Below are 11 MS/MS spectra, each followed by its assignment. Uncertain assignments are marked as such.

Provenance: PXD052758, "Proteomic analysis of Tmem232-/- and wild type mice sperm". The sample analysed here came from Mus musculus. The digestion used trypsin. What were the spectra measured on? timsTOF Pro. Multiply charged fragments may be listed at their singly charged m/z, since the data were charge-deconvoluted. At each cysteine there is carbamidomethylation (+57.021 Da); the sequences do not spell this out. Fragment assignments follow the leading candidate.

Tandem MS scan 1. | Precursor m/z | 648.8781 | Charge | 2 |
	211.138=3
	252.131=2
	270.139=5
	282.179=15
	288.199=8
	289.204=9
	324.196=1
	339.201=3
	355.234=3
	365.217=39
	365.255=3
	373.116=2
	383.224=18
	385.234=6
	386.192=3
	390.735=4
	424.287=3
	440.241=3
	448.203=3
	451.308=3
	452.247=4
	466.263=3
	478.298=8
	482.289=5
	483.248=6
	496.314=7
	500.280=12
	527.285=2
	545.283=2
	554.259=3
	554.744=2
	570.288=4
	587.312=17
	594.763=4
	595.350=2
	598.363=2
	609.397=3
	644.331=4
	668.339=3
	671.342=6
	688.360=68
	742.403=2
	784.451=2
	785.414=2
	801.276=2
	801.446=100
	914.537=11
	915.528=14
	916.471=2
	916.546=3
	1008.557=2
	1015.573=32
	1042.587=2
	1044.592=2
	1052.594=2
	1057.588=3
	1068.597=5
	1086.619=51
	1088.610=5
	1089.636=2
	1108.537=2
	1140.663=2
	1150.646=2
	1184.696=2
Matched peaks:
y2 +LR 288.199
y4 +PD 500.280
y5 +S 587.312
y6 +T 688.360
y7 +L 801.446
y8 +I 914.537
y9 +T 1015.573
y10 +A 1086.619
b3 +(+26.02)-IAA 282.179
b4 +T 383.224
b5 +I 496.314
b6 +L 609.397
y4-NH3 483.248
y5-NH3 570.288
y6-NH3 671.342
y10-H2O 1068.597
b4-H2O 365.217
b5-H2O 478.298
a4 355.234
Best candidate: (+26.02)-IAATILTSPDLR
Estimated probability: 85%
Modified residues: an acetaldehyde adduct on the N-terminus | Share of listed intensity explained: 75% | Bonds covered: 8 of 11 | From protein: Aspartate aminotransferase, mitochondrial (Got2, P05202) | Precursor neutral mass: 1295.742 Da

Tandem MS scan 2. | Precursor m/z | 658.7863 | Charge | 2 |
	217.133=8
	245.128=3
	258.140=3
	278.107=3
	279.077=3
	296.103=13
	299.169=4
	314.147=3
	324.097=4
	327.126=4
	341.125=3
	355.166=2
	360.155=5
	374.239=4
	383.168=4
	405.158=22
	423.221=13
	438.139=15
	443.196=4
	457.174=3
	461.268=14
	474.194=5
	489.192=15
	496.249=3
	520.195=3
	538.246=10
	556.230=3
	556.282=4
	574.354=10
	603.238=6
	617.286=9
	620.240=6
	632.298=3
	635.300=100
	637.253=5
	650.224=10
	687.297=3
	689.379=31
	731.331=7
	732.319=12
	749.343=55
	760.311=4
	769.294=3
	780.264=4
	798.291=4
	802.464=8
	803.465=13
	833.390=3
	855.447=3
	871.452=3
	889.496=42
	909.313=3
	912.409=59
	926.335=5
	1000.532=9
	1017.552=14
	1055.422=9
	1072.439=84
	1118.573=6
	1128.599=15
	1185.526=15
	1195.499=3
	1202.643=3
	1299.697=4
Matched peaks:
y3 +FEK 423.221
y4 +D 538.246
y5 +P 635.300
y6 +N 749.343
y7 +Y 912.409
y8 +C 1072.439
y9 +L 1185.526
b2 +ML 245.128
b3 +C 405.158
y2-H2O 258.140
y5-H2O 617.286
y6-H2O 731.331
y6-NH3 732.319
y8-NH3 1055.422
a2 217.133
internal-CY-CO 296.103
internal-CY 324.097
internal-NPD 327.126
internal-PDF 360.155
internal-CYN 438.139
internal-NPDF 474.194
internal-PDFE 489.192
Best candidate: MLCYNPDFEK
Estimated probability: 99%
Modified residues: only the fixed ones | Share of listed intensity explained: 63% | Bonds covered: 7 of 9 | From protein: Glutathione S-transferase Mu 1 (Gstm1, P10649) | Precursor neutral mass: 1315.558 Da

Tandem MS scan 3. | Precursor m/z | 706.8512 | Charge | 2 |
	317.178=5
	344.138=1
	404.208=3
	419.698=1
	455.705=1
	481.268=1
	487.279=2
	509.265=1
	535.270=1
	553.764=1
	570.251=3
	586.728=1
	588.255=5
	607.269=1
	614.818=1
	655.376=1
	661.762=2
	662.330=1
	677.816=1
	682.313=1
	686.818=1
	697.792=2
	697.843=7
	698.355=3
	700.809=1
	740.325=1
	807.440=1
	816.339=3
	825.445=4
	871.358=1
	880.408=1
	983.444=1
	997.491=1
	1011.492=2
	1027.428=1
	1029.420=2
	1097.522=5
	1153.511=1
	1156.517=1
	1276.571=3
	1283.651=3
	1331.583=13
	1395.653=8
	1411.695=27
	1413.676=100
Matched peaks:
y3 +P(+15.99)GK 317.178
y5 +GL 487.279
y7 +PA 655.376
y9 +P(+15.99)G 825.445
y11 +GD 997.491
y14 +GTK 1283.651
b6 588.255
b11 983.444
b6-H2O 570.251
b8-H2O 740.325
parent-H2O++ 697.843
parent-NH3++ 698.355
Best candidate: EGTKGDP(+15.99)GPAGLP(+15.99)GK
Estimated probability: 75%
Precursor neutral mass: 1411.688 Da

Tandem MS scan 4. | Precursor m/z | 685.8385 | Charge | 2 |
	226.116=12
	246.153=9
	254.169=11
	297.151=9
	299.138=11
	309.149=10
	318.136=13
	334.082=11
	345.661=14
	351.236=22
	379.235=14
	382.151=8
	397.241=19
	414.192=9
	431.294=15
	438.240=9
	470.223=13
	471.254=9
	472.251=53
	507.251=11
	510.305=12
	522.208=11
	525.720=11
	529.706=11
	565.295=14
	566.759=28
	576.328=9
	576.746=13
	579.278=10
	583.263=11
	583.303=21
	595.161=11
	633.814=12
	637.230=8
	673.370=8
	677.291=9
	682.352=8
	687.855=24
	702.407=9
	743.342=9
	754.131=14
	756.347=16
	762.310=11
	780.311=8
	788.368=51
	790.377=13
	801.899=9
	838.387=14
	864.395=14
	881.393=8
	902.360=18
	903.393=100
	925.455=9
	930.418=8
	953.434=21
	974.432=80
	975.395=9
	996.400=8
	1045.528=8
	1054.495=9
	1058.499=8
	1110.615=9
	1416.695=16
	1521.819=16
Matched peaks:
y2 +AR 246.153
y4 +PE 472.251
y7 +CGV 788.368
y8 +D 903.393
y9 +A 974.432
b4 397.241
b6 +AD 583.303
b7 +C 743.342
b4-H2O 379.235
b6-H2O 565.295
Best candidate: (+26.02)-LGTVADCGVPEAR
Estimated probability: 70%
Precursor neutral mass: 1369.662 Da

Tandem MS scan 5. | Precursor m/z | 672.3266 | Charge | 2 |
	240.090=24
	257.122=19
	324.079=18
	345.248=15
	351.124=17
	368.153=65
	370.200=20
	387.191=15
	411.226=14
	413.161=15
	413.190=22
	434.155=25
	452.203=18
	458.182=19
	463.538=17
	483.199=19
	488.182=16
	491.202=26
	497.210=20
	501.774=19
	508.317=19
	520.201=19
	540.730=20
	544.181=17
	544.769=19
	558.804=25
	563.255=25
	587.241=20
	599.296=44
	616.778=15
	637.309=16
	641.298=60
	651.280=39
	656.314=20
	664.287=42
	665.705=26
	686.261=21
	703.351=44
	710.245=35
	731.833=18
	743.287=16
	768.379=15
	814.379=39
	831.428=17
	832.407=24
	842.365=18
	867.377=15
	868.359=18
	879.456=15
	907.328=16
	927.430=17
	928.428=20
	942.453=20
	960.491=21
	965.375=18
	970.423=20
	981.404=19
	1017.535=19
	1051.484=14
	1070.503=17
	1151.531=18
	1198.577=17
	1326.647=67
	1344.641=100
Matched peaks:
y3 +VVK 345.248
y6 +QN(+0.98)D 703.351
y7 +Q 831.428
b2 +QQ 257.122
b5 +QQQ 641.298
y7-NH3 814.379
y8-NH3 942.453
y9-NH3 1070.503
y10-NH3 1198.577
y10-H2O++ 599.296
b3-NH3 368.153
b8-H2O 981.404
Best candidate: QQQQQQN(+0.98)DVVK
Estimated probability: 30%
Competing matches: QQQQQQ(+0.98)NDVVK (confidence 5%)
The peaks do not settle the modification site.
Precursor neutral mass: 1342.639 Da

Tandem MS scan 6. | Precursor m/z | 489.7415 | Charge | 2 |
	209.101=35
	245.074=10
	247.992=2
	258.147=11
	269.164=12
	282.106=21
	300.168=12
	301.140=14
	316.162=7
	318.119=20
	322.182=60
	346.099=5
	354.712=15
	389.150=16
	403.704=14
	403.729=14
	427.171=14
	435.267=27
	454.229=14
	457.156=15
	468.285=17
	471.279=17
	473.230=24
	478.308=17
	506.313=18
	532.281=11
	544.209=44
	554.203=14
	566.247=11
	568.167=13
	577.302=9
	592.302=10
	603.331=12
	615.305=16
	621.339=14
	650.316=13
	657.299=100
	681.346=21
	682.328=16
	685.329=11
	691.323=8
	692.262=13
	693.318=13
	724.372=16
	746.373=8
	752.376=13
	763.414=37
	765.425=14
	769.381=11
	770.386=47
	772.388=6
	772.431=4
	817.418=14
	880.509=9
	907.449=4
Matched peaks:
y5 544.209
y6 +L 657.299
y7 +L 770.386
y8 +H 907.449
y8++ 454.229
b2 +AH 209.101
b3 +L 322.182
b4 +L 435.267
b5 +A 506.313
b6 +D 621.339
b7 +M 752.376
b6-H2O 603.331
internal-ADMA 389.150
Best candidate: AHLLADMAH
Estimated probability: 99%
Modified residues: none | Share of listed intensity explained: 42% | Bonds covered: 7 of 8 | From protein: Serine hydroxymethyltransferase, mitochondrial (Shmt2, Q9CZN7) | Precursor neutral mass: 977.468 Da

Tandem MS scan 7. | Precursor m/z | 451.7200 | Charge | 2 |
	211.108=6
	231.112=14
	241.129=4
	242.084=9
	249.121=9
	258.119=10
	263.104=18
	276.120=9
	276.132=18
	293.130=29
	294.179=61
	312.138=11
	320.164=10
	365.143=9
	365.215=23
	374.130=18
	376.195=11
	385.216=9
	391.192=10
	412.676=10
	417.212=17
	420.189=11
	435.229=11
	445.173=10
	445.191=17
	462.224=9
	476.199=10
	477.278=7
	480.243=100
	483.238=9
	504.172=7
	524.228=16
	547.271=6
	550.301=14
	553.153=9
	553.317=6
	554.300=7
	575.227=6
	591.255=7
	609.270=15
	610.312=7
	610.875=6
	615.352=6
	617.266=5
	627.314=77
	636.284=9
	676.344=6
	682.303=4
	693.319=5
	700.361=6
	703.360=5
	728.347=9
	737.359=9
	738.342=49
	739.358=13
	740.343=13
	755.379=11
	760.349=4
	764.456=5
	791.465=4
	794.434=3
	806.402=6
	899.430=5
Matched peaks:
y2 +FK 294.179
y3 +A 365.215
y4 +N(+0.98) 480.243
y5 +F 627.314
y6 +Q 755.379
b2 +FQ 276.132
b5 +FN(+0.98)A 609.270
y6-NH3 738.342
b2-H2O 258.119
b5-H2O 591.255
internal-FN(+0.98) 263.104
Best candidate: FQFN(+0.98)AFK
Estimated probability: 99%
Modified residues: deamidation on N4 | Share of listed intensity explained: 45% | Bonds covered: 5 of 6 | From protein: CUB and zona pellucida-like domain-containing protein 1 (Cuzd1, P70412) | Precursor neutral mass: 901.425 Da

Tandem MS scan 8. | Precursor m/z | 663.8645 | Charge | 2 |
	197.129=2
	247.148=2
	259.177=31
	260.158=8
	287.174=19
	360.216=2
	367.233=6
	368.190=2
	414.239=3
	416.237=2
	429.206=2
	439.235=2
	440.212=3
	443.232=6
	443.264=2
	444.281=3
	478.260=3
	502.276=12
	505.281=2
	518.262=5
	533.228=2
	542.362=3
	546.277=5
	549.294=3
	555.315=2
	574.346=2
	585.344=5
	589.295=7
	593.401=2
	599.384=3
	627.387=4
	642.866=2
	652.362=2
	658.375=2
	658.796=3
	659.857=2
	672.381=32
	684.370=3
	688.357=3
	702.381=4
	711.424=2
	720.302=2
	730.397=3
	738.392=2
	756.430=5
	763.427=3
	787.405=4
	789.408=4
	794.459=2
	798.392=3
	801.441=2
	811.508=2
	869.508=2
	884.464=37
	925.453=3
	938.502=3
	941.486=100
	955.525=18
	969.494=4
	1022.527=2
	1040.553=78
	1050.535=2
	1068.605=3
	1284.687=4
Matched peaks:
y4 502.276
y6 +GI 672.381
y7 +D 787.405
y8 +P 884.464
y9 +G 941.486
y10 +V 1040.553
b2 +(+26.02)-FL 287.174
b4 +VG 443.264
a2 259.177
internal-PV 197.129
internal-LVGP 367.233
Best candidate: (+26.02)-FLVGPDGIPVMR
Estimated probability: 75%
Precursor neutral mass: 1325.714 Da

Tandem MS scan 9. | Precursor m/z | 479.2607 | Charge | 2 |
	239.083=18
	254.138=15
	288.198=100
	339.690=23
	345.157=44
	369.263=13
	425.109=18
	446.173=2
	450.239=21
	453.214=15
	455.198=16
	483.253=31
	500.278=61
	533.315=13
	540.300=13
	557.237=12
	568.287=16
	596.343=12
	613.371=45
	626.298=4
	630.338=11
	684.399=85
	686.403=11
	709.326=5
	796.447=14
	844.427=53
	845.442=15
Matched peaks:
y2 +LR 288.198
y4 +PN(+0.98) 500.278
y5 +I 613.371
y6 +A 684.399
y7 +C 844.427
b3 +LCA 345.157
y4-NH3 483.253
y5-NH3 596.343
Best candidate: LCAIPN(+0.98)LR
Estimated probability: 98%
Modified residues: deamidation on N6 | Share of listed intensity explained: 63% | Bonds covered: 5 of 7 | From protein: Albumin (Alb, P07724) | Precursor neutral mass: 956.507 Da

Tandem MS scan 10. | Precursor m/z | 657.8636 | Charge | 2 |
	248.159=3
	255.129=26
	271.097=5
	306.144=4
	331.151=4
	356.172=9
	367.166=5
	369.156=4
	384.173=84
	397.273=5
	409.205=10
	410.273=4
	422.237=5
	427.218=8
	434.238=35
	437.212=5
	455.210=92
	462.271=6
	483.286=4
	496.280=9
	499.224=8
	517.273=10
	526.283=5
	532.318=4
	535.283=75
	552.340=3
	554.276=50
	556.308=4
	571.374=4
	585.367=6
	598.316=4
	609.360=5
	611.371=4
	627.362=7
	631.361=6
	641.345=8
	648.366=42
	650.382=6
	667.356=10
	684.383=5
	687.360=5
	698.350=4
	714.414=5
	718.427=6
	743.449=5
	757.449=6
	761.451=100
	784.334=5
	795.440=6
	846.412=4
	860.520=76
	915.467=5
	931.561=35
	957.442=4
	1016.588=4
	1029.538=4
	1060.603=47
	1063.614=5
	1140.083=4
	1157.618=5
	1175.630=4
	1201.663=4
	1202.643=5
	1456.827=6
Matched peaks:
y2 +TK 248.159
y3 +W 434.238
y4 +T 535.283
y5 +I 648.366
y6 +L 761.451
y7 +V 860.520
y8 +A 931.561
y9 +E 1060.603
y10 +D 1175.630
b2 +(+26.02)-ID 255.129
b3 +E 384.173
b4 +A 455.210
b5 +V 554.276
b6 +L 667.356
y4-H2O 517.273
y6-H2O 743.449
y10-H2O 1157.618
a4 427.218
a5 526.283
Best candidate: (+26.02)-IDEAVLITWTK
Estimated probability: 90%
Modified residues: an acetaldehyde adduct on the N-terminus | Share of listed intensity explained: 75% | Bonds covered: 9 of 10 | From protein: Hexokinase-1 (Hk1, P17710) | Precursor neutral mass: 1313.713 Da

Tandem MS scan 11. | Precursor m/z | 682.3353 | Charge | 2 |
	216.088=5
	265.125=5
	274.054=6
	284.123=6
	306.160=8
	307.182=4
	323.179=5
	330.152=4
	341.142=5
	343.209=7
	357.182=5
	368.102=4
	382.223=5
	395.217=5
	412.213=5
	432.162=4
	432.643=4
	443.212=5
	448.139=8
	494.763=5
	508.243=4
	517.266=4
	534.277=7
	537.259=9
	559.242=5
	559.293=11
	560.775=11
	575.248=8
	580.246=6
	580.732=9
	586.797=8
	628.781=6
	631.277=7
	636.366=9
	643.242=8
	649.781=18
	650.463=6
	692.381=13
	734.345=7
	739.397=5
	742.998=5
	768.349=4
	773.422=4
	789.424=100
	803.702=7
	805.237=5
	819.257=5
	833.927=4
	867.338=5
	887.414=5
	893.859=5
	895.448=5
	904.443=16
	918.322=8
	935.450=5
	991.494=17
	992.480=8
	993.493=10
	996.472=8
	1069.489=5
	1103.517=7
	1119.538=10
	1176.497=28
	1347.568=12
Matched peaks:
y3 +PAR 343.209
y6 +YSV 692.381
y7 +P 789.424
y7++ 395.217
y8 +D 904.443
y9 +S 991.494
y10 +Q 1119.538
b5 575.248
y8-NH3 887.414
Best candidate: MLQSDPYSVPAR
Estimated probability: 99%
Modified residues: none | Share of listed intensity explained: 33% | Bonds covered: 6 of 11 | From protein: Vinculin (Vcl, Q64727) | Precursor neutral mass: 1362.656 Da